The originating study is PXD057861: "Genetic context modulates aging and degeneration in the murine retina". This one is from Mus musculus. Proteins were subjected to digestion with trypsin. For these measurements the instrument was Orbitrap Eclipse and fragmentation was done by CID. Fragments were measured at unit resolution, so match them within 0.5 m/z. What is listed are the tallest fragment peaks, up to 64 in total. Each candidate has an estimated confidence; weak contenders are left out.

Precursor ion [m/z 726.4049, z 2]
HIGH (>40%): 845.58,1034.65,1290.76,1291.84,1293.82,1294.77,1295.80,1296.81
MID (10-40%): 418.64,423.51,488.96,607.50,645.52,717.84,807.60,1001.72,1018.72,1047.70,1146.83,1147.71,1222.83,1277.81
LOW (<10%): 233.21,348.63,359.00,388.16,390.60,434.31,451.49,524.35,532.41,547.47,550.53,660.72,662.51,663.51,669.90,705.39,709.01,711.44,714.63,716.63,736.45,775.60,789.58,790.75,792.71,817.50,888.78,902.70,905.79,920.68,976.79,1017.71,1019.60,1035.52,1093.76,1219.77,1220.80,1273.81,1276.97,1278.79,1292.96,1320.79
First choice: [+304.2071]-INIAEMAVMR [0.99]
Modifications: a TMTpro tag on the N-terminus; Formula: C56[13C]7H111N15[15N]2O17S2; Share of listed intensity explained: 30%; Bond coverage: 9 of 9; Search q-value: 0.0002; Source protein: Contactin-associated protein 1 (Cntnap1, O54991); Position in protein: 333-342; Protein's organism: Mus musculus; Observed mass: 1450.795 Da; Residues the ladder does not order: none
Peaks accounted for:
b2 532.41
y5 607.50
b3 645.52
b4 716.63
parent-18^2 717.84
y6 736.45
y7-18 789.58
y7-18+i 790.75
y7 807.60
b5 845.58
y8 920.68
b6 976.79
y9-17 1017.71
y9 1034.65
y9+i 1035.52
b7 1047.70
b8 1146.83
b8+i 1147.71
b9 1277.81
b9+i 1278.79